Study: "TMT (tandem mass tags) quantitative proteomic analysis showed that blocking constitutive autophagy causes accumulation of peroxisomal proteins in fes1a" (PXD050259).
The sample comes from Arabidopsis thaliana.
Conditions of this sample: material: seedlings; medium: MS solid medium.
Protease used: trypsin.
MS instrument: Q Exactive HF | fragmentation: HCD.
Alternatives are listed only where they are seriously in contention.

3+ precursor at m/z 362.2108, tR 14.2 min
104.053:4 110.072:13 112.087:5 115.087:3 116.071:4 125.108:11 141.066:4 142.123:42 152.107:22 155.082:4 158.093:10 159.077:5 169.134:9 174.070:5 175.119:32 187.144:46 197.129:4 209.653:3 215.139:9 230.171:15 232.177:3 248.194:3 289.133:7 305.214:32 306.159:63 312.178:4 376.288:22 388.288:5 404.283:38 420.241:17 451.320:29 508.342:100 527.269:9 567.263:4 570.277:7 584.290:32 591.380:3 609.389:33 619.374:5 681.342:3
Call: [TMTpro]-VPGGGTHR, probability 99%
PTMs: a TMTpro tag on the N-terminus
Formula: C40[13C]7H78N14[15N]2O13
Share of listed intensity explained: 30%
Backbone bonds with an ion: 5 of 7
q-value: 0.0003
Observed mass: 1083.611 Da
Fragment ions:
104.053 4 none
110.072 13 Imm-H
112.087 5 Imm-R-NH3
115.087 3 none
116.071 4 none
125.108 11 none
141.066 4 none
142.123 42 none
152.107 22 none
155.082 4 none
158.093 10 y1-NH3+
159.077 5 none
169.134 9 none
174.070 5 none
175.119 32 y1+
187.144 46 none
197.129 4 none
209.653 3 none
215.139 9 none
230.171 15 none
232.177 3 none
248.194 3 none
289.133 7 none
305.214 32 intact tag
306.159 63 none
312.178 4 y2+
376.288 22 a1+
388.288 5 none
404.283 38 b1+
420.241 17 none
451.320 29 none
508.342 100 none
527.269 9 y5+
567.263 4 y6-NH3+
570.277 7 none
584.290 32 y6+
591.380 3 none
609.389 33 none
619.374 5 none
681.342 3 y7+